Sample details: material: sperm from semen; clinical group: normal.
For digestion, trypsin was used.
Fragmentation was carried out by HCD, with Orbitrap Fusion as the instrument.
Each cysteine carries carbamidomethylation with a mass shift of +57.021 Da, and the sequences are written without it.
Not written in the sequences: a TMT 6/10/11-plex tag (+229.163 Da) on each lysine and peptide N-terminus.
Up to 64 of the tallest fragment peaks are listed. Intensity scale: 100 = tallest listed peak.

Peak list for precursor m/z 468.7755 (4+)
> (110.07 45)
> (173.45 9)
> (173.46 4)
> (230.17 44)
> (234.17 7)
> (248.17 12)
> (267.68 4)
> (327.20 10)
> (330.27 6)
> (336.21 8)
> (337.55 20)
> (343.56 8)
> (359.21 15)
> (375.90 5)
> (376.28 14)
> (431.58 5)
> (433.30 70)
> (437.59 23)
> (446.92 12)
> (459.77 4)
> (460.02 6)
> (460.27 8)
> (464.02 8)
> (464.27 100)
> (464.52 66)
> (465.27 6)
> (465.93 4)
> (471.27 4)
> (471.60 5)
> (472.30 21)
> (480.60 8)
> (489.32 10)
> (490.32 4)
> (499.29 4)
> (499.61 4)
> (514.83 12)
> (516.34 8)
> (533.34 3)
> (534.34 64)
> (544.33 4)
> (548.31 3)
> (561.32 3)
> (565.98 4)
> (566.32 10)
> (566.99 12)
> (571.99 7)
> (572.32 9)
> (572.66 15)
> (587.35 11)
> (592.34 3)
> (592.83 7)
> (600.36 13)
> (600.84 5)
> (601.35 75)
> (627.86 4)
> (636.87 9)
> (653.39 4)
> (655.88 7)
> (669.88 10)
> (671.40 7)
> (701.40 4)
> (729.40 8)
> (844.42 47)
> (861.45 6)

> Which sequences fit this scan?
1. EIQEDKHTGK (prob. 99%)

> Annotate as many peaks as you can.
prec-18(4+) 464.27
b6(2+) 601.35
y2 433.30
prec-17(4+) 464.52
y3 534.34
b5 844.42
imm H 110.07
intact tag 230.17
b2 472.30
b1 359.21
y1 376.28
b3 600.36
y5(2+) 514.83
b7(3+) 446.92
y4-18(2+) 327.20
b7(2+) 669.88
y7(2+) 636.87
y5(3+) 343.56
y4(2+) 336.21
b8(3+) 480.60
b4 729.40
y3-18 516.34
b6-17(2+) 592.83
y4 671.40
a4 701.40
y3(2+) 267.68
y7-18(2+) 627.86
b9(3+) 499.61
y4-18 653.39
b6-18(2+) 592.34

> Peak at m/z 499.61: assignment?
Peak m/z 499.61 -> b9(3+): the first 9 residues (EIQEDKHTG), charge 3+.

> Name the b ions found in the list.
b1, b2, b3, b4, b5, b6, b7, b8 and b9.

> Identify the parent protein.
Outer dynein arm-docking complex subunit 2 (ODAD2, Q5T2S8), residues 387 to 396.

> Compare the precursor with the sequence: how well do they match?
The theoretical m/z is 468.7753, which gives an error of +0.4 ppm.